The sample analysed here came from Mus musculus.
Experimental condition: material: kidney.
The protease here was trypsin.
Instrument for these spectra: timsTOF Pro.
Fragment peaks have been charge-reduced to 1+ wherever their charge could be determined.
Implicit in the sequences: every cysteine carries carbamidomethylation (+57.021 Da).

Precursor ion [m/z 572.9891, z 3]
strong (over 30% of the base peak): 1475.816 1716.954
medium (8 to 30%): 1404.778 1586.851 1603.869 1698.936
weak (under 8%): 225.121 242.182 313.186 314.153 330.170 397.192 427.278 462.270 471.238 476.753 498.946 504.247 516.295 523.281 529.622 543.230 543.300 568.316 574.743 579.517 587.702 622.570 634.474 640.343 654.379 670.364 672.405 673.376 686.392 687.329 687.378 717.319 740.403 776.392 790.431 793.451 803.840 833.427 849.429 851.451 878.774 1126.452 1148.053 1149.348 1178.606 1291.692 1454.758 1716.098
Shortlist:
1. IQALLDK(+86.04)YNAEKPK [75%]
2. IQALLDKYNAEK(+86.04)PK [10%]
3. anything else [15%]
Positional isomers that this scan does not fully resolve.
Protein match: Catalase (Cat, P24270)
Precursor neutral mass: 1715.945 Da
Fragment assignments, assuming the first: 686.39 (y6) | 1178.61 (y9) | 1291.69 (y10) | 1404.78 (y11) | 1475.82 (y12) | 1603.87 (y13) | 313.19 (b3) | 654.38 (b6) | 516.30 (b8 2+) | 523.28 (y8-H2O 2+) | 1586.85 (y13-NH3) | 225.12 (b2-NH3) | 1716.95 (precursor)